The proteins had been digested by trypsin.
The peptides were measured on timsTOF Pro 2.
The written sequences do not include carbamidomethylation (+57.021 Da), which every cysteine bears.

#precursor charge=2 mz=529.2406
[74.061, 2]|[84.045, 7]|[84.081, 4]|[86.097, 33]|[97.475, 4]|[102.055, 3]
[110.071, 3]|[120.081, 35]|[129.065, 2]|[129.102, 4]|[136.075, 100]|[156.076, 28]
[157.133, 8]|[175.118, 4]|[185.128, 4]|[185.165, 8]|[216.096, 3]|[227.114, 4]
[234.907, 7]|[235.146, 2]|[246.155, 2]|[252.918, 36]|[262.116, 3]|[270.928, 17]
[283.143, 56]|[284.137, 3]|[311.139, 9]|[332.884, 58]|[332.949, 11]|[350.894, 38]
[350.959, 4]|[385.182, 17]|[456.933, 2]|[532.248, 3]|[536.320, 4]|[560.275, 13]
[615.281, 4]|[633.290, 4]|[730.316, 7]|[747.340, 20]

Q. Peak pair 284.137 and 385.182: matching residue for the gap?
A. Taking the difference yields 101.045, in agreement with threonine (T), residue mass 101.048.

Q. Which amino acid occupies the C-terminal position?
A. The residue is histidine (H).

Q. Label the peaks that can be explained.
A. 156.08: y1 +H, 227.11: y2 +A, 284.14: y3 +G, 385.18: y4 +T, 532.25: y5 +F, 747.34: y7 +NT, 311.14: b2 +YF, 615.28: y6-H2O, 730.32: y7-NH3, 283.14: a2, 129.07: int(GA), 216.10: int(NT), 262.12: int(FN), 74.06: imm(T), 110.07: imm(H), 120.08: imm(F), 136.08: imm(Y)

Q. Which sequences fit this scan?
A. YFNTFTGAH - 99%

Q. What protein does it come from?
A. 60S ribosomal protein L37a (GSPATT00022135001, A0E0Z9), residues 37 to 45 (not unique: other genes encoding it, 9).

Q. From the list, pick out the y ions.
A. y1, y2, y3, y4, y5 and y7.

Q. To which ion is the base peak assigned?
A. m/z 136.075 = imm(Y); the immonium ion of tyrosine.